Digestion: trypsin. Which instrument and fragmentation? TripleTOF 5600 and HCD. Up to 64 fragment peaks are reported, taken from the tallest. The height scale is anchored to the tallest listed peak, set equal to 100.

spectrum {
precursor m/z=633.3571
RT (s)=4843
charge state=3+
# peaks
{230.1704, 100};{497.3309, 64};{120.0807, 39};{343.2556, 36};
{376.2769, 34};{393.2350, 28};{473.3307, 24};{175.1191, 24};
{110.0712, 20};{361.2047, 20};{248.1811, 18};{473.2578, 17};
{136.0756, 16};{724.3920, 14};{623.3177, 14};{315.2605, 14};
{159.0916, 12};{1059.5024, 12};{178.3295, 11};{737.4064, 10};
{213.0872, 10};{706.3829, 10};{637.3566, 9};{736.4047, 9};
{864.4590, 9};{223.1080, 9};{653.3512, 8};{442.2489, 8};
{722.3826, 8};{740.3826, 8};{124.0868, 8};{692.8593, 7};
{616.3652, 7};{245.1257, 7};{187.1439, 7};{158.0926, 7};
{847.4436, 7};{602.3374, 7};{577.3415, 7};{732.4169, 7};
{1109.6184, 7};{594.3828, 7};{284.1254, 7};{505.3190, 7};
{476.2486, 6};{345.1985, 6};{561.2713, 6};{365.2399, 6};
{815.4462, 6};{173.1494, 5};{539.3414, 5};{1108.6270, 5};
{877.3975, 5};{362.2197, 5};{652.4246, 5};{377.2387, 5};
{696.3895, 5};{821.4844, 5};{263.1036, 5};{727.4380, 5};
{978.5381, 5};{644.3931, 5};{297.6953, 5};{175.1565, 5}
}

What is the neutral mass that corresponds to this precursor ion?
(m/z − 1.00728) × 3 = 1897.049 Da.

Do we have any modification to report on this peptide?
Yes. Modification(s): a TMT 6/10/11-plex tag on the N-terminus.

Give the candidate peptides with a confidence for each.
(+229.16)-IPGPPETLQIFDVSR (secure)

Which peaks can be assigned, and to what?
120.0807,immonium F
158.0926,y1-NH3
175.1191,y1
230.1704,cleaved tag
245.1257,y2-NH3
315.2605,a1
343.2556,b1
476.2486,y4
497.3309,b3
594.3828,b4
623.3177,y5
692.8593,y12-NH3^2
736.4047,y6
864.4590,y7

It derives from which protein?
Titin (TTN, Q8WZ42), residues 30858 to 30872.

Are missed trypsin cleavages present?
Zero.

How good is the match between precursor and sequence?
Against the calculated m/z of 633.3577, the error is -0.9 ppm.

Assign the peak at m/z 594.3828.
m/z 594.3828 is due to b4, that is, the first 4 residues (IPGP), charge 1+.